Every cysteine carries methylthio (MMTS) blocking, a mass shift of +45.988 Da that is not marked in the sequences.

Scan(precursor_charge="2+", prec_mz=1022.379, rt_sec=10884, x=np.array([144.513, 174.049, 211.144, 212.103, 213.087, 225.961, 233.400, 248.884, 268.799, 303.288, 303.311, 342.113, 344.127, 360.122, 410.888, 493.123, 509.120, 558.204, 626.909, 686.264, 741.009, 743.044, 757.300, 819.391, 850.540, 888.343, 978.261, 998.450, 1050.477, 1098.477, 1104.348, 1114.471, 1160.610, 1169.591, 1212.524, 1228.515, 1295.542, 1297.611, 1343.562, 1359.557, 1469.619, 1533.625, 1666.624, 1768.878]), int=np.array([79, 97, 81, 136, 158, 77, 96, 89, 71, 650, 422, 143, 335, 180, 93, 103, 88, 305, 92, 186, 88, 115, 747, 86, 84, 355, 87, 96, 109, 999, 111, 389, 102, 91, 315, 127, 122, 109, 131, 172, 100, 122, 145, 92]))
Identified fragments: 558.204 y4, 686.264 y5 +Q, 757.300 y6 +A, 888.343 y7 +M, 1098.477 y9 +PI, 1212.524 y10 +N, 1359.557 y11 +M[Oxidation], 1533.625 y13 +SS, 1469.619 y13-CH4SO, 213.087 b2-H2O, 344.127 b3-H2O, 493.123 b4-H2O, 211.144 internal PI, 212.103 internal NP
Shortlist:
1. ETMCSSM[Oxidation]NPIMAQCFDK | 0.75
2. ETM[Oxidation]CSSMNPIMAQCFDK | 0.25
The peaks do not settle the modification site.
From protein: Unconventional myosin-Ic (Myo1c, Q9WTI7)

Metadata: The sample originates from Mus musculus. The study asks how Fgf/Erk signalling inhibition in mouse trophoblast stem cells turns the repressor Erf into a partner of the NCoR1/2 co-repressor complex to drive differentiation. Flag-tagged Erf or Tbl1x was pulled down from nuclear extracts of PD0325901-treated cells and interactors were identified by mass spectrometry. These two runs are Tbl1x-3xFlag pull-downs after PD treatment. Protease for the digest: trypsin. Fragmentation = HCD.